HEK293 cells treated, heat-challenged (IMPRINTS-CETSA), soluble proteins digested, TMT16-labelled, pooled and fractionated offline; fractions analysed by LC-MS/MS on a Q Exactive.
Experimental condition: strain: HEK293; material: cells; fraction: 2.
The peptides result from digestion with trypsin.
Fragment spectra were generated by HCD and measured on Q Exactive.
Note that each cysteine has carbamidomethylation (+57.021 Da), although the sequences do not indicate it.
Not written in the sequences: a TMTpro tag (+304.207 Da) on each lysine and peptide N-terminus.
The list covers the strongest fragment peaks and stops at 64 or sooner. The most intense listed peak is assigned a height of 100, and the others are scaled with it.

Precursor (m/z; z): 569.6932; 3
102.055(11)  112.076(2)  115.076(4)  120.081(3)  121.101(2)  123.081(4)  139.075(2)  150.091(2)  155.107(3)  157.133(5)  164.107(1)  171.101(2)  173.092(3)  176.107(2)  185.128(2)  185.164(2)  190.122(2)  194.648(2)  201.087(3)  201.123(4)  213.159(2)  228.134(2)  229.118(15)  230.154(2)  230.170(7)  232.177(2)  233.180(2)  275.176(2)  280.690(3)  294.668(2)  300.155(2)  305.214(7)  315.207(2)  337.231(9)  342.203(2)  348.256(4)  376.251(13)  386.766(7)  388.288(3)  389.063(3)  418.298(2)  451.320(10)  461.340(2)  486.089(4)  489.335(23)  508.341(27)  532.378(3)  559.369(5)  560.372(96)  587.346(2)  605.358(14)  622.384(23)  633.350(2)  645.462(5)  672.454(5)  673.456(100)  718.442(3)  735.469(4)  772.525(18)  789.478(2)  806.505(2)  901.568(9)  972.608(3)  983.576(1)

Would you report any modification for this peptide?
No, there is none to report.

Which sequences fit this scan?
- ALAIVEALNGK [99%]

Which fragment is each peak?
102.06 -> imm(E) | 157.13 -> internal LA-28 | 173.09 -> internal EA-28 | 185.13 -> internal LA | 185.16 -> internal IV-28 | 201.09 -> internal EA | 201.12 -> internal VE-28 | 213.16 -> internal IV | 228.13 -> internal LN | 229.12 -> internal VE | 300.16 -> internal VEA | 305.21 -> whole tag | 342.20 -> internal IVE | 348.26 -> a1 | 376.25 -> b1 | 451.32 -> y1 | 461.34 -> a2 | 489.34 -> b2 | 508.34 -> y2 | 532.38 -> a3 | 560.37 -> b3 | 605.36 -> y3-17 | 622.38 -> y3 | 645.46 -> a4 | 673.46 -> b4 | 718.44 -> y4-17 | 735.47 -> y4 | 772.53 -> b5 | 789.48 -> y5-17 | 806.51 -> y5 | 901.57 -> b6 | 972.61 -> b7